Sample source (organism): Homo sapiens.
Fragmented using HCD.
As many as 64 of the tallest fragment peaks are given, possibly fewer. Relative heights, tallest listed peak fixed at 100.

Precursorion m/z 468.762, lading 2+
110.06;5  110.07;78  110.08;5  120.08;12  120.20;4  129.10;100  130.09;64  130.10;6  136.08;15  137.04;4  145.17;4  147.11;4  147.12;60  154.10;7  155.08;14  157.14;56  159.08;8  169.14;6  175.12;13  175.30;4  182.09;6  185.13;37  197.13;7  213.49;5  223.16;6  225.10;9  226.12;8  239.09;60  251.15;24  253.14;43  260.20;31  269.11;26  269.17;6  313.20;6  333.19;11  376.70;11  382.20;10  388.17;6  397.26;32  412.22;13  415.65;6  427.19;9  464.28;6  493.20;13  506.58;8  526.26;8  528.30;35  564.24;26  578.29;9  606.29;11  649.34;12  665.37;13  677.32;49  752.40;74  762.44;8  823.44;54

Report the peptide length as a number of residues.
8 amino acid residues.

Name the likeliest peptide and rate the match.
IASHMHLK
How sure: near certain

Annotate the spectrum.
[(110.07, "Imm-H"), (129.10, "y1-H2O"), (130.09, "y1-NH3"), (147.12, "y1"), (157.14, "a2"), (159.08, "internal AS"), (185.13, "b2"), (223.16, "internal HL-CO"), (225.10, "internal SH"), (251.15, "internal HL"), (260.20, "y2"), (269.11, "internal HM"), (333.19, "y5^2"), (376.70, "y6^2"), (382.20, "internal MHL"), (397.26, "y3"), (412.22, "y7^2"), (493.20, "internal SHMH"), (528.30, "y4"), (649.34, "a6"), (665.37, "y5"), (677.32, "b6"), (752.40, "y6"), (823.44, "y7")]

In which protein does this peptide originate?
Protein Wnt-3a (WNT3A, P56704), residues 195 to 202.

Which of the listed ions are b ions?
b2 and b6.

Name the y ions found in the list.
y1, y2, y3, y4, y5, y6 and y7.

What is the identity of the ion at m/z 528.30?
The peak at m/z 528.30 comes from y4, that is, the last 4 residues (MHLK), charge 1+.